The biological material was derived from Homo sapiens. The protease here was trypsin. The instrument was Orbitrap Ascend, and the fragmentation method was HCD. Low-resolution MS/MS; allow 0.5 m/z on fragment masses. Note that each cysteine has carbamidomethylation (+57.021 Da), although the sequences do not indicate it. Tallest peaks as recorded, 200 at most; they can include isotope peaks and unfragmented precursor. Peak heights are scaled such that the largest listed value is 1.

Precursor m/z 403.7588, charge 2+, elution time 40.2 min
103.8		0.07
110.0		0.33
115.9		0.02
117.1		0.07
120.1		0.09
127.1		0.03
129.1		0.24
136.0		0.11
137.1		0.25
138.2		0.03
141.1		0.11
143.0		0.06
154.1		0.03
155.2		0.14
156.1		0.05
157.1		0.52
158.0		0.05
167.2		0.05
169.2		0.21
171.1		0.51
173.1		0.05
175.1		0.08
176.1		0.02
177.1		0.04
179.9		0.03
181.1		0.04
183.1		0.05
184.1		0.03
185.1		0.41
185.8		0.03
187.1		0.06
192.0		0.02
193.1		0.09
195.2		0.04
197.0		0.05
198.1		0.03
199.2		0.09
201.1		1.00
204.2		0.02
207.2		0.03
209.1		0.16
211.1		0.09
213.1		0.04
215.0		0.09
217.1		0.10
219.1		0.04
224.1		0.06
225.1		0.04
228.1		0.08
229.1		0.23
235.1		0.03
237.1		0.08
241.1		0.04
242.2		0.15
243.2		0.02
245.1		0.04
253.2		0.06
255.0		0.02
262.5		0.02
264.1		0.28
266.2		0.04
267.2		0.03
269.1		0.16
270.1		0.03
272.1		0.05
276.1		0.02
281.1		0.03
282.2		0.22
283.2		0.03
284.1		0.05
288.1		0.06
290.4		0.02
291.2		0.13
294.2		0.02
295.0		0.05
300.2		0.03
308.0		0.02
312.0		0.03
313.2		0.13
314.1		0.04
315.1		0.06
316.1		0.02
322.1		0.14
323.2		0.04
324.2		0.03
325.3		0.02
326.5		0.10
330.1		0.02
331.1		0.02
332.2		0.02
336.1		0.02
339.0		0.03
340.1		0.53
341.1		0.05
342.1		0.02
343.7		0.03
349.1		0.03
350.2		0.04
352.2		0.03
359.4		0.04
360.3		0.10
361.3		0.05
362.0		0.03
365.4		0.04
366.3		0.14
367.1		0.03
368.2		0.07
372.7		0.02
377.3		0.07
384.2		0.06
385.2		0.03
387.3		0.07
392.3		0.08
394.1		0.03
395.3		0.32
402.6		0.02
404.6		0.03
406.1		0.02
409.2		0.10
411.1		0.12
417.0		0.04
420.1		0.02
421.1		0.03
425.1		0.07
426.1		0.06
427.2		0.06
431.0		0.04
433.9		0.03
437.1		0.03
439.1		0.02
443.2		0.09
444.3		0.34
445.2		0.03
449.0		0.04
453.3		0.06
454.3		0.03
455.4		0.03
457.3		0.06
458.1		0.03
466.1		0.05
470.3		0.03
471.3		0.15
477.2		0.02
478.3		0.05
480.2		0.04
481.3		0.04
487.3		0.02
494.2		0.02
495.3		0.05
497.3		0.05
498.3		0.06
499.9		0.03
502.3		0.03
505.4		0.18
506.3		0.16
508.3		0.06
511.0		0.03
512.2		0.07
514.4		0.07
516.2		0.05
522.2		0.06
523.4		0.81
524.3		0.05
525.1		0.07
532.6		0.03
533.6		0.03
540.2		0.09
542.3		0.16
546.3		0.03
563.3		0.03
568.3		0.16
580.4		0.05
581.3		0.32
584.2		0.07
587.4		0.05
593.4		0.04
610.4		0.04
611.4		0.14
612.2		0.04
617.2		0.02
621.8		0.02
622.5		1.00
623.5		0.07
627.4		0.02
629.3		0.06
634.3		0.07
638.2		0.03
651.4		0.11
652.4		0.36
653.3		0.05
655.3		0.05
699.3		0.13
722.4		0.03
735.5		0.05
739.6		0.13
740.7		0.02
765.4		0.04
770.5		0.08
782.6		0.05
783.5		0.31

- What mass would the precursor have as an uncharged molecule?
  Multiplying (m/z − 1.00728) by 2 gives a neutral mass of 805.503 Da.

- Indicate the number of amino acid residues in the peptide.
  It contains 7 residues.

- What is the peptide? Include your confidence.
  ALVQLPR[Label:13C(6)15N(4)] 0.99

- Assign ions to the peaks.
  622.5 -> y5, 523.4 -> y4, 157.1 -> a2, 185.1 -> y1 or b2, 282.2 -> y2, 623.5 -> y5 M+1, 735.5 -> y6, 524.3 -> y4 M+1, 266.2 -> b3-H2O

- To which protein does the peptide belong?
  Leucine-rich repeat-containing protein 37B (LRRC37B, Q96QE4), residues 145 to 151; the same sequence is also encoded elsewhere (other genes: 1).

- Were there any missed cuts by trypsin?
  Zero.

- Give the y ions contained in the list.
  y2, y4, y5 and y6.

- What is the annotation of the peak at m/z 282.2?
  m/z 282.2 is due to y2, that is, the last 2 residues (PR), charge 1+.